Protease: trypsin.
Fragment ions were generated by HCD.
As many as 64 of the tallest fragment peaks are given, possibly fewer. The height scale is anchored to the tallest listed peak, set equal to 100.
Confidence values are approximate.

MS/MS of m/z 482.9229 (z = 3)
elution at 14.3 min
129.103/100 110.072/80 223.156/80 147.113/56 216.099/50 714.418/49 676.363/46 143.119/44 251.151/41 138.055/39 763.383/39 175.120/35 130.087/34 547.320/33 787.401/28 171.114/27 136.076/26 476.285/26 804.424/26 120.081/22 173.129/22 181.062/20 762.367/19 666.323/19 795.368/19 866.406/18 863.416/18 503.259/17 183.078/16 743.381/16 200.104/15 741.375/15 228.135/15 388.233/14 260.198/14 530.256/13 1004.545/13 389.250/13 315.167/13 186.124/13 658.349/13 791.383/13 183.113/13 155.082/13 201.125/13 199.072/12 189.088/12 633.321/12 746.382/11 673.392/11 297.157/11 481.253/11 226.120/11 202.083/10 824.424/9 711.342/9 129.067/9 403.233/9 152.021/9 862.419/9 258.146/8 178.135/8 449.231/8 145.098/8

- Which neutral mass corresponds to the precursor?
  Neutral mass: 1445.747 Da; formula: (m/z − 1.00728) × 3.

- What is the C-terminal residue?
  Lysine (K).

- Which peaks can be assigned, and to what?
  147.113: y(1) | 389.250: y(4) | 476.285: y(5) | 547.320: y(6) | 676.363: y(7) | 804.424: y(8) | 1004.545: y(10) | 216.099: b(2) | 530.256: b(5) | 129.103: y(1)-H2O | 130.087: y(1)-NH3 | 658.349: y(7)-H2O | 787.401: y(8)-NH3 | 199.072: b(2)-NH3 | 202.083: int(SGG) | 297.157: int(LNS-H2O) | 315.167: int(LNS)

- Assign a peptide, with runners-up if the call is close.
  {"SQLNSLQEASGGKK": 0.99}

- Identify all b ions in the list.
  b2 and b5.

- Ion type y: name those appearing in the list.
  y1, y4, y5, y6, y7, y8 and y10.

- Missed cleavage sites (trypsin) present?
  1 skipped, after K13.